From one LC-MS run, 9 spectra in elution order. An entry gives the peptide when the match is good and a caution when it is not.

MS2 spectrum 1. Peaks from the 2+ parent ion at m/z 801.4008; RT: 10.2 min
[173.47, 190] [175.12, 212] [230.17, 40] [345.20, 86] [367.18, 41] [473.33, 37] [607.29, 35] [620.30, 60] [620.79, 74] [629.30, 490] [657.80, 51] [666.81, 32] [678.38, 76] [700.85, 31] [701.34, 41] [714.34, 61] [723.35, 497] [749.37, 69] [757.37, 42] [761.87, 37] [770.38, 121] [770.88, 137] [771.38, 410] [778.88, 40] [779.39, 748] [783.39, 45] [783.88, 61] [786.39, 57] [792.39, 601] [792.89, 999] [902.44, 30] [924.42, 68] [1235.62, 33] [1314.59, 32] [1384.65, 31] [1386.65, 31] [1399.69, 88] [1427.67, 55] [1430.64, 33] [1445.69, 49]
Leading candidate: [+229.1629]-DQQTAETTTSLR plus a sodium ion in place of a proton (+21.982 Da), site not determined, outside chance
Measured neutral mass: 1600.787 Da
Assigned peaks:
mz,ion
175.12,y1
230.17,cleaved tag
367.18,b1
678.38,y6
792.39,precursor-H2O++
792.89,precursor-NH3++
924.42,b6
1235.62,y11
1314.59,b10
1399.69,a11
1427.67,b11

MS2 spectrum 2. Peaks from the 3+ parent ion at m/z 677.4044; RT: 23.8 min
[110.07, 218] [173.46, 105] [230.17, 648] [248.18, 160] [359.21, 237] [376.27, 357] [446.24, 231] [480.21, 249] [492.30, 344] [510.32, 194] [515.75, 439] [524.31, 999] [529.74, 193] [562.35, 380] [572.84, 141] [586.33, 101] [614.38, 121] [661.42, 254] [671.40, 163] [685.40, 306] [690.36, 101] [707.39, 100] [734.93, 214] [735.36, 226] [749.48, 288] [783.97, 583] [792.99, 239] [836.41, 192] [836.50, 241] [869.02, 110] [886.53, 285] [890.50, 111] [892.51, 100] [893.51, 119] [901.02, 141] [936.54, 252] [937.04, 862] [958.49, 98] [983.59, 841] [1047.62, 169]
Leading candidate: [+229.1629]-ESPFK[+229.1629]PPQVWK[+229.1629], secure
PTMs: a TMT 6/10/11-plex tag on the N-terminus, a TMT 6/10/11-plex tag on K5 and a TMT 6/10/11-plex tag on K11
Measured neutral mass: 2029.191 Da
Stretches of unproven order: P3-F4, P7-Q8
Assigned peaks:
mz,ion
230.17,cleaved tag
359.21,b1
376.27,y1
446.24,b2
492.30,y6++
524.31,b5++
562.35,y2
572.84,b6++
661.42,y3
671.40,precursor-H2O+++
685.40,b8++
690.36,b4
734.93,b9++
792.99,y9++
836.50,y10++
886.53,y5
983.59,y6
1047.62,b5

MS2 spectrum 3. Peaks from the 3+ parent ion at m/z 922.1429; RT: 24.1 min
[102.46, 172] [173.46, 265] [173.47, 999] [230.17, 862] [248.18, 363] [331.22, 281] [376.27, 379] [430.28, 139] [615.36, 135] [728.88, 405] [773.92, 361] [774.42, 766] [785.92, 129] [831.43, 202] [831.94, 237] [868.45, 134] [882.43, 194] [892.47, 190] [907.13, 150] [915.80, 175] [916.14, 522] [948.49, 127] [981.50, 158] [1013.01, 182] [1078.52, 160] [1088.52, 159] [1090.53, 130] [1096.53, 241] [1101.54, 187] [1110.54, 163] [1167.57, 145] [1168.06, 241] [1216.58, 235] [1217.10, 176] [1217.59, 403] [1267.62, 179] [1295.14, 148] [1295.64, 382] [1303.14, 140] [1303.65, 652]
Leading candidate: [+229.1629]-TVNANWADDTK[+229.1629]GYEMTMK[+229.1629] selected as M+2, probable
PTMs: a TMT 6/10/11-plex tag on the N-terminus, a TMT 6/10/11-plex tag on K11 and a TMT 6/10/11-plex tag on K18
Measured neutral mass: 2763.407 Da (M+2 peak)
Stretches of unproven order: N3-A4, N5-D8, T10-K11, G12-Y13, E14-M17
Assigned peaks:
mz,ion
230.17,cleaved tag
331.22,b1
376.27,y1
430.28,b2
615.36,b4
773.92,y9++
774.42,y9++ 13C
831.43,y10++
831.94,y10++ 13C
868.45,y5
915.80,precursor-NH3+++
916.14,precursor-NH3+++ 13C
1088.52,y7
1101.54,b8
1216.58,b9
1217.59,b9 13C

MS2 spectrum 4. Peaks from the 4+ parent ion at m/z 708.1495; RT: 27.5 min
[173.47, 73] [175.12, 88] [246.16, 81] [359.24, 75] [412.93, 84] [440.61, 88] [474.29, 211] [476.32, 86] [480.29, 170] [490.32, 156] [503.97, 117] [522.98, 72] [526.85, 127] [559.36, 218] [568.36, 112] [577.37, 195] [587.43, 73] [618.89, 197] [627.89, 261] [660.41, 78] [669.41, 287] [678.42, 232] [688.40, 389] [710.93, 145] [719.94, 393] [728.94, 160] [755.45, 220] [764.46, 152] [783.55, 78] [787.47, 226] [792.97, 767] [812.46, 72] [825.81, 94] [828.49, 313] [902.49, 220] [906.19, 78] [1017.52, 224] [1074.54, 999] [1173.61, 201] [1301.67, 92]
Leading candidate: [+229.1629]-K[+229.1629]PVPATTTTTAGAVGDDVESILAR selected as M+1, secure
PTMs: a TMT 6/10/11-plex tag on the N-terminus and a TMT 6/10/11-plex tag on K1
Measured neutral mass: 2828.569 Da (M+1 peak)
Stretches of unproven order: P2-V3, P4-A5, S20-I21
Assigned peaks:
mz,ion
175.12,y1
246.16,y2
359.24,y3
476.32,b5++
526.85,b6++
559.36,y5
568.36,b7-H2O++
577.37,b7++
587.43,b1
618.89,b8-H2O++
627.89,b8++
669.41,b9-H2O++
678.42,b9++
688.40,y6
719.94,b10-H2O++
728.94,b10++
755.45,b11-H2O++
764.46,b11++
783.55,b3
787.47,y7
792.97,b12++
828.49,b13++
902.49,y8
1017.52,y9
1074.54,y10
1173.61,y11
1301.67,y13

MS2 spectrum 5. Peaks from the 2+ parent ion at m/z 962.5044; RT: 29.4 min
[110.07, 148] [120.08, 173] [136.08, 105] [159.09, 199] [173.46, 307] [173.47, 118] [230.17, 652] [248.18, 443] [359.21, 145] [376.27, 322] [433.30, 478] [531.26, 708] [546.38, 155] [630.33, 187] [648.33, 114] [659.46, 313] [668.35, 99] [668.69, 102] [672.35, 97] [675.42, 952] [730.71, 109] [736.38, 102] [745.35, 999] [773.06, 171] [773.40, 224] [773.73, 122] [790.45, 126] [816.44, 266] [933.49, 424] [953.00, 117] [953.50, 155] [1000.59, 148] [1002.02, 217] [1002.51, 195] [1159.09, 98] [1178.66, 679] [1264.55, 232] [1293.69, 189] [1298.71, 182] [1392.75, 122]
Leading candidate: [+229.1629]-EGDVDGAFEDLIGK[+229.1629] selected as M+1, secure
PTMs: a TMT 6/10/11-plex tag on the N-terminus and a TMT 6/10/11-plex tag on K14
Measured neutral mass: 1922.994 Da (M+1 peak)
Stretches of unproven order: G2-D3, G6-D10
Assigned peaks:
mz,ion
120.08,F immonium
230.17,cleaved tag
359.21,b1
376.27,y1
433.30,y2
531.26,b3
546.38,y3
630.33,b4
659.46,y4
745.35,b5
953.00,precursor-H2O++
953.50,precursor-NH3++
1178.66,y9
1264.55,b10
1293.69,y10
1392.75,y11

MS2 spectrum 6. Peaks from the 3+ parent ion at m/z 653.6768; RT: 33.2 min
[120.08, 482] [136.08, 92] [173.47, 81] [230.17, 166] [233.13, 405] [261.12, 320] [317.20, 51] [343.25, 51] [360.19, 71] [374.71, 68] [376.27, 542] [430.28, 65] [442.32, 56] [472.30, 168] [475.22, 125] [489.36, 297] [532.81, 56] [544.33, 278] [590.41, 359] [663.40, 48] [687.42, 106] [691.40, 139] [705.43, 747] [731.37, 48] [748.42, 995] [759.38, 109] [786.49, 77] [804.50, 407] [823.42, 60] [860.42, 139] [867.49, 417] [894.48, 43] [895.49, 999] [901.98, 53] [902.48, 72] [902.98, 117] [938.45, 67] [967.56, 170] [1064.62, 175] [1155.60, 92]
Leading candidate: [+229.1629]-EDISAN[+0.9840]LAALEDLQAR, outside chance
Measured neutral mass: 1958.009 Da
Assigned peaks:
mz,ion
230.17,cleaved tag
731.37,y6
860.42,b6

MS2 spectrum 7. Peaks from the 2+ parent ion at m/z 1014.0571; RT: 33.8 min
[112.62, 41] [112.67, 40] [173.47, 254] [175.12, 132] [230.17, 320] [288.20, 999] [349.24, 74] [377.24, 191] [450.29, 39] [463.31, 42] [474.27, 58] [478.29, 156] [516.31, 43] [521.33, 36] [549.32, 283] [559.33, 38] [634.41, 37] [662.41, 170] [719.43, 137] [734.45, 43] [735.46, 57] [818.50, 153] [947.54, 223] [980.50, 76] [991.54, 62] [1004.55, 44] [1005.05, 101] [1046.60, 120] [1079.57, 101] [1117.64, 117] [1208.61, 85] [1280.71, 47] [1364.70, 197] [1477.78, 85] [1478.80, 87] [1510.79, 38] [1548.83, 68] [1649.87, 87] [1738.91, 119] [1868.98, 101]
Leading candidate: [+229.1629]-FTALGVEVAYTEIDIR selected as M+1, secure
PTMs: a TMT 6/10/11-plex tag on the N-terminus
Measured neutral mass: 2026.100 Da (M+1 peak)
Stretches of unproven order: T11-E12, I13-D14
Assigned peaks:
mz,ion
175.12,y1
230.17,cleaved tag
288.20,y2
349.24,a1
377.24,b1
450.29,a2
478.29,b2
516.31,y4
521.33,a3
549.32,b3
634.41,a4
662.41,b4
719.43,b5
818.50,b6
947.54,b7
980.50,y8
1004.55,precursor-H2O++
1005.05,precursor-NH3++
1046.60,b8
1079.57,y9
1117.64,b9
1208.61,y10
1280.71,b10
1364.70,y12
1477.78,y13
1478.80,y13 13C
1510.79,b12
1548.83,y14
1649.87,y15
1738.91,b14

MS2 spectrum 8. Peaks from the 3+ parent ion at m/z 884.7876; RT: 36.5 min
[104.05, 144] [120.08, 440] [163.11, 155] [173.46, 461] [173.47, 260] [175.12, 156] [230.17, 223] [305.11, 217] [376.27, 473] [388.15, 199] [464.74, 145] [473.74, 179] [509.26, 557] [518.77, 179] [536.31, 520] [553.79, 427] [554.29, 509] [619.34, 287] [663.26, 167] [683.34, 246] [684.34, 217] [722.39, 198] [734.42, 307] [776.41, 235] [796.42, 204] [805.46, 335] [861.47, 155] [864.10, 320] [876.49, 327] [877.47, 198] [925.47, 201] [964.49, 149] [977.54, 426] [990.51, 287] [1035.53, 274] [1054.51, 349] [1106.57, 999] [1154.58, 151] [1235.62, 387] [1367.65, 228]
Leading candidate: [+229.1629]-GSEEEEK[+229.1629]GEEAAQC[+57.0215]IWLAR selected as M+2, outside chance or [+229.1629]-WWC[+57.0215]RVLNPLM[+15.9949]EGLSC[+57.0215]EK[+229.1629], outside chance
More than one peptide fits the precursor and some of the fragments.
Measured neutral mass: 2651.341 Da (M+2 peak)
Assigned peaks for the leading candidate:
mz,ion
175.12,y1
230.17,cleaved tag
473.74,y7++
509.26,y8++

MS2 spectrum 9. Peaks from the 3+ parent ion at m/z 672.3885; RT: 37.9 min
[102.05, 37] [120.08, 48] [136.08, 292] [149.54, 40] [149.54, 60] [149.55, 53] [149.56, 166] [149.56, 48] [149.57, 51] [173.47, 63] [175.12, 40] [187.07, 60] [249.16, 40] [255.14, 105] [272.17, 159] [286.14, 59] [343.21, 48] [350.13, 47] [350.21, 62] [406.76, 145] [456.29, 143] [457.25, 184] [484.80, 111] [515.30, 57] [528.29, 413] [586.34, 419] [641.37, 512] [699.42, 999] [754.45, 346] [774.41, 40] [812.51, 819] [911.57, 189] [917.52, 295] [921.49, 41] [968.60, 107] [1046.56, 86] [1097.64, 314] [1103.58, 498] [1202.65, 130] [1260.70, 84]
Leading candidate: [+229.1629]-DGLALLVGEYLIANAPR selected as M+1, secure
PTMs: a TMT 6/10/11-plex tag on the N-terminus
Measured neutral mass: 2014.144 Da (M+1 peak)
Stretches of unproven order: D1-L3
Assigned peaks:
mz,ion
102.05,E immonium
136.08,Y immonium
175.12,y1
187.07,int. GE
255.14,y2-NH3
272.17,y2
286.14,int. VGE
343.21,y3
350.13,int. GEY
457.25,y4
515.30,b3
528.29,y5
586.34,b4
641.37,y6
699.42,b5
754.45,y7
812.51,b6
911.57,b7
917.52,y8
968.60,b8
1046.56,y9
1097.64,b9
1103.58,y10
1202.65,y11
1260.70,b10

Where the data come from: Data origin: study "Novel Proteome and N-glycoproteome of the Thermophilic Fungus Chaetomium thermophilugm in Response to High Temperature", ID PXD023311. The sample is from Thermochaetoides thermophila. Experimental condition: strain: CGMCC 3.17990; material: mycelium; medium: CCM medium; time: 3 days growth; temperature: 30, 50 and 55 °C mixed in one TMT set; fraction: 3. Digestion protease: trypsin. MS instrument: Q Exactive Plus | fragmentation: HCD.